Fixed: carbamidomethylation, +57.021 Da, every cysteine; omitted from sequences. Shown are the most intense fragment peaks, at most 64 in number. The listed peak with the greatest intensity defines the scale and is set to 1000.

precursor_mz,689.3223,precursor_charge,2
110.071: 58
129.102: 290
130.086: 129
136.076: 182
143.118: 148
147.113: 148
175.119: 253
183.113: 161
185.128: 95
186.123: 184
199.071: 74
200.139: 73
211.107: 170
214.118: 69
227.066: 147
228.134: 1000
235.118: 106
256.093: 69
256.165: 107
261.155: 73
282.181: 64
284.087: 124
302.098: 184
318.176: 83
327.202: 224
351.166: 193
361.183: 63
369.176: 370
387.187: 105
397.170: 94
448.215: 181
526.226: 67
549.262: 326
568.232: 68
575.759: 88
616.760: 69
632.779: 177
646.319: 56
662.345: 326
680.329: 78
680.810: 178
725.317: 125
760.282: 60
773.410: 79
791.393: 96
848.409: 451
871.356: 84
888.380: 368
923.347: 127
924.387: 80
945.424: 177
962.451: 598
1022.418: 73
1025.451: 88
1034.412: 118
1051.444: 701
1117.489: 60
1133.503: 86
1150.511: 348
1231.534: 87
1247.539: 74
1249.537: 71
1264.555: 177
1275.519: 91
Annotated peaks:
y1-H2O	129.102
y1-NH3	130.086
imm(Y)	136.076
y1	147.113
int. NV-CO	186.123
a2	200.139
b2-NH3	211.107
int. NV	214.118
b2	228.134
y2	261.155
y3	318.176
b3	327.202
y9²⁺	526.226
y10²⁺	575.759
y11²⁺	632.779
prec-NH3²⁺	680.810
y7	725.317
y8-NH3	871.356
y8	888.380
y9-NH3	1034.412
y9	1051.444
b10	1117.489
y10	1150.511
b11	1231.534
y11-NH3	1247.539
y11	1264.555
Call: INVYYNEAAGNK with a sodium ion in place of a proton (+21.982 Da); the site is not settled - good
Organism: Mus musculus

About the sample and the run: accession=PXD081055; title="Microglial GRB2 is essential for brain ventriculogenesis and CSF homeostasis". Taxonomy: Mus musculus. The sample: material: whole brain; genotype: microglia-specific Grb2 knockout (Cx3cr1-Cre Grb2 fl/fl); health: hydrocephalus. The protease used was trypsin. Acquisition details: instrument Q Exactive Plus, fragmentation HCD.